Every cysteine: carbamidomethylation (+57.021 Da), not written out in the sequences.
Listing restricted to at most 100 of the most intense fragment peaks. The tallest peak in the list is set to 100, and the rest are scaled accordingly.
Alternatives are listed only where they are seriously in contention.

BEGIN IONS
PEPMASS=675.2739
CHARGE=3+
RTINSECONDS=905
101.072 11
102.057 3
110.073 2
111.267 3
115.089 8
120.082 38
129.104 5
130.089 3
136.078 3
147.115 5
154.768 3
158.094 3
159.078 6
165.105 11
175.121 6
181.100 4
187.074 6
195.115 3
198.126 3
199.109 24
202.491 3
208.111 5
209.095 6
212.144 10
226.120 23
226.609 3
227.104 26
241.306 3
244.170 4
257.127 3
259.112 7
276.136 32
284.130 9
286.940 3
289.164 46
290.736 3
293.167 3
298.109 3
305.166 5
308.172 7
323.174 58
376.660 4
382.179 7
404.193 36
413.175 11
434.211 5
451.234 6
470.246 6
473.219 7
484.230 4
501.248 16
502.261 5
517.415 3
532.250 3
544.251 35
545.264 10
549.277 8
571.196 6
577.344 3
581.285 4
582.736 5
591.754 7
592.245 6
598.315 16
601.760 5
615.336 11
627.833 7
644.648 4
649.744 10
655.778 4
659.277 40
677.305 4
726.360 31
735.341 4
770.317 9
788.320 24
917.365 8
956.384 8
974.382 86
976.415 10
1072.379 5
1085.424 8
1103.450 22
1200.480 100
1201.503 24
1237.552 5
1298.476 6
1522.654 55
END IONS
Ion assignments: 101.072: imm. Q, 102.057: imm. E, 120.082: imm. F, 158.094: y1-NH3, 159.078: internal EG-CO, 175.121: y1, 187.074: internal EG, 195.115: internal PP, 198.126: internal QP-CO, 199.109: internal PE-CO, 209.095: internal PE-H2O, 226.120: internal QP, 227.104: internal PE, 257.127: internal QQ, 259.112: b2-NH3, 276.136: b2, 289.164: y3, 323.174: internal QPP, 404.193: b3, 451.234: internal QQPP, 473.219: y5-H3PO4, 484.230: b4-NH3, 501.248: b4, 544.251: y6-H3PO4, 571.196: y5, 581.285: b5-NH3, 649.744: y12++, 659.277: y7-H3PO4, 726.360: b6, 788.320: y8-H3PO4, 917.365: y9-H3PO4, 974.382: y10-H3PO4, 1072.379: y10, 1103.450: y11-H3PO4, 1200.480: y12-H3PO4, 1298.476: y12, 1522.654: b14-H3PO4
Best match: FQQPPQPEGEEDAS(+79.97)DGGR
Estimated probability: 99%
Modified residues: phosphorylation on S14
Formula: C80H119N24O36P
Monoisotopic mass: 2022.7956 Da
Precursor error: +2.1 ppm
Intensity explained: 72%
Bonds covered: 8 of 17
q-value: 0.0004
Protein: RNA cytosine C(5)-methyltransferase NSUN2 (Nsun2, Q1HFZ0)
Residues: 10-27
Protein's organism: Mus musculus
Order taken from the database: F1-Q2, P5-Q6, P7-E8, G9-A13, S14-D15

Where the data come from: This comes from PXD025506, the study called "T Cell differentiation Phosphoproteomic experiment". The sample analysed here came from Mus musculus. The sample: strain: D10.G4.1 T cell line; material: CD4+ T cells; time: 10 min; medium: RPMI 1640 with 10% fetal bovine serum and IL-2; extract: Fe-NTA phosphopeptide enrichment of tryptic digest. Protease used: trypsin. Spectra from Q Exactive HF.